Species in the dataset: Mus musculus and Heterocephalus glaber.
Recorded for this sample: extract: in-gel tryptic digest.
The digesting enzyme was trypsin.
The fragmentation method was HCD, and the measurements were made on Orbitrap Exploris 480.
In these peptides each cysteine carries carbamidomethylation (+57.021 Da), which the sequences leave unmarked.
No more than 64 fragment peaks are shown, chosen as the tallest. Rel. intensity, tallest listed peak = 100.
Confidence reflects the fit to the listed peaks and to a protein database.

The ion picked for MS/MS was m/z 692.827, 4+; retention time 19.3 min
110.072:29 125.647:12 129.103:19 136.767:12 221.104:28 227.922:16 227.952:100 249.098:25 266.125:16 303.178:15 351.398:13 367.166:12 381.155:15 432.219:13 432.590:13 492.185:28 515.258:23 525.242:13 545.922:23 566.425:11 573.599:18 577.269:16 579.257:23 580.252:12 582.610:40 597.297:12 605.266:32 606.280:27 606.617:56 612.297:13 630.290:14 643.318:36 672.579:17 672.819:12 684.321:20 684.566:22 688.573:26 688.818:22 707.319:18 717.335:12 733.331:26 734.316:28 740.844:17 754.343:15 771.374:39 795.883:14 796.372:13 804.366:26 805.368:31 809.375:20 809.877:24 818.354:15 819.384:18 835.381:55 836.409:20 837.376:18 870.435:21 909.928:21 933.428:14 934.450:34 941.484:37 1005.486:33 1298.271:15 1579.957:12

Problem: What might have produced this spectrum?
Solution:
1) QHDQLEAQKQEYHQAVQQM(+15.99)EQR - 0.99

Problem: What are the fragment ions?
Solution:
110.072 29 Imm-H
125.647 12 unknown
129.103 19 unknown
136.767 12 unknown
221.104 28 unknown
227.922 16 unknown
227.952 100 unknown
249.098 25 b2-NH3+
266.125 16 b2+
303.178 15 y2+
351.398 13 unknown
367.166 12 b6-H2O++
381.155 15 b3+
432.219 13 y3+
432.590 13 unknown
492.185 28 b4-NH3+
515.258 23 y4-CH4SO+
525.242 13 unknown
545.922 23 b13+++
566.425 11 unknown
573.599 18 unknown
577.269 16 unknown
579.257 23 y4+
580.252 12 unknown
582.610 40 unknown
597.297 12 unknown
605.266 32 b5-NH3+
606.280 27 unknown
606.617 56 unknown
612.297 13 b15+++
630.290 14 unknown
643.318 36 y5-CH4SO+
672.579 17 unknown
672.819 12 unknown
684.321 20 unknown
684.566 22 unknown
688.573 26 parent-NH3++++
688.818 22 parent-NH3++++ M+1
707.319 18 y5+
717.335 12 y11++
733.331 26 b6-H2O+
734.316 28 b6-NH3+
740.844 17 b12-H2O++
754.343 15 unknown
771.374 39 y6-CH4SO+
795.883 14 unknown
796.372 13 unknown
804.366 26 b7-H2O+
805.368 31 unknown
809.375 20 b13-H2O++
809.877 24 b13-NH3++
818.354 15 y6-NH3+
819.384 18 unknown
835.381 55 y6+
836.409 20 unknown
837.376 18 y13-NH3++
870.435 21 unknown
909.928 21 y14++
933.428 14 unknown
934.450 34 y7+
941.484 37 y8-CH4SO+
1005.486 33 y8+
1298.271 15 unknown
1579.957 12 unknown